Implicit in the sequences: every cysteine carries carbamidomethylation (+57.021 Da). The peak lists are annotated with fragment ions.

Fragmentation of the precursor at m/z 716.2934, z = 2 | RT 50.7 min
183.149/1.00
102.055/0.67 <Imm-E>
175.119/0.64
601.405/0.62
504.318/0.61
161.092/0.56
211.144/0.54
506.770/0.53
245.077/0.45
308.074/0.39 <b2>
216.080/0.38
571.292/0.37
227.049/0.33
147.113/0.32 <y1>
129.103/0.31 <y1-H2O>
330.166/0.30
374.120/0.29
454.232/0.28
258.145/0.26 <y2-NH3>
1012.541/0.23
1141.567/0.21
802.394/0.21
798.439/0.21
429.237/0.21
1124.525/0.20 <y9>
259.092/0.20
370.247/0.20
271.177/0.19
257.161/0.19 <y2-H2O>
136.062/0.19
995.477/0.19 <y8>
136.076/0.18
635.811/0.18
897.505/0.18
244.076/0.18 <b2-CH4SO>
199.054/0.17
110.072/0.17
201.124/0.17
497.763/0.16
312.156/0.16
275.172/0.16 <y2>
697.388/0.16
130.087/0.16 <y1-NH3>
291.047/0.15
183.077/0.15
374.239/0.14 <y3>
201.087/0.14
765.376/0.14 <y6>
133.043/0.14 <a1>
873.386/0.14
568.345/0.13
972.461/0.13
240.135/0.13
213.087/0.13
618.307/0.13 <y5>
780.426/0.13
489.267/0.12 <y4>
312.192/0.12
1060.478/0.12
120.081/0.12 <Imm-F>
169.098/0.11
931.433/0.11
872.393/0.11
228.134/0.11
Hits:
1. CM[Oxidation]ETEFEDVQK [0.99]
Formula: C58H90N14O24S2
Theoretical neutral mass: 1430.5694 Da
Mass error: +2.0 ppm
Intensity explained: 24%
Measured neutral mass: 1430.572 Da

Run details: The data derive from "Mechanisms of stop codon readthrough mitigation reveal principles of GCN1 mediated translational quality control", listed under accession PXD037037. The study covers Caenorhabditis elegans and Homo sapiens. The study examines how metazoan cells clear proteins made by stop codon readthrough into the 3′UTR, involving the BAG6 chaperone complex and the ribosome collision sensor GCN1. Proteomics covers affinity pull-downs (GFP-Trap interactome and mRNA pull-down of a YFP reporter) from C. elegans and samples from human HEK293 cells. The peptides result from digestion with trypsin. Peptides were fragmented with HCD and the spectra were recorded on Q Exactive HF.